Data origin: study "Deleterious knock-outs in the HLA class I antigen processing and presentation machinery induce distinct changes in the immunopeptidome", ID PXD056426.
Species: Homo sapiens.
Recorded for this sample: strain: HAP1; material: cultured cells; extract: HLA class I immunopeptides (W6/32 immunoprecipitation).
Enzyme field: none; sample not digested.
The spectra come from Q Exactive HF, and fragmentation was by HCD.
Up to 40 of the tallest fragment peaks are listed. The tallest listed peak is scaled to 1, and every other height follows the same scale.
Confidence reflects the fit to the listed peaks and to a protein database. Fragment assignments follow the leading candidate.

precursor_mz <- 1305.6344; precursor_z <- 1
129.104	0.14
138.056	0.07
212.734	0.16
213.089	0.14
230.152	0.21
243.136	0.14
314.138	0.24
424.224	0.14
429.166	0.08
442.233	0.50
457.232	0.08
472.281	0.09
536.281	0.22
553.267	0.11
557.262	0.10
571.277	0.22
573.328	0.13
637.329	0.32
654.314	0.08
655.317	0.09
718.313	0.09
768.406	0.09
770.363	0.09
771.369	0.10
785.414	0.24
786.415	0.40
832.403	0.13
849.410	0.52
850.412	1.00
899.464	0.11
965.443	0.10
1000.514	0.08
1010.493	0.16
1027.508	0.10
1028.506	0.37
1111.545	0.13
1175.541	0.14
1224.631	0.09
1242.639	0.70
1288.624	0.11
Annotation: 849.41 y7, 442.23 int PDTK, 637.33 y5, 314.14 int PDT, 785.41 y7-CH4SO, 571.28 int PDTKE, 536.28 y4, 243.14 b2, 573.33 y5-CH4SO, 1027.51 b9, 472.28 y4-CH4SO, 718.31 int PDTKEM[Oxidation], 770.36 b7, 457.23 b4, 429.17 int DPDT
Call: IEVDPDTKEM[Oxidation]L (confidence 0.99)
Theoretical neutral mass: 1304.6170 Da
Bonds covered: 5 of 10
Protein match: Small ribosomal subunit protein eS17 (RPS17, P08708)
Organism: Homo sapiens
Precursor neutral mass: 1304.627 Da
Order taken from the database: I1-E2, V3-D4, P5-D6, K8-E9, M10-L11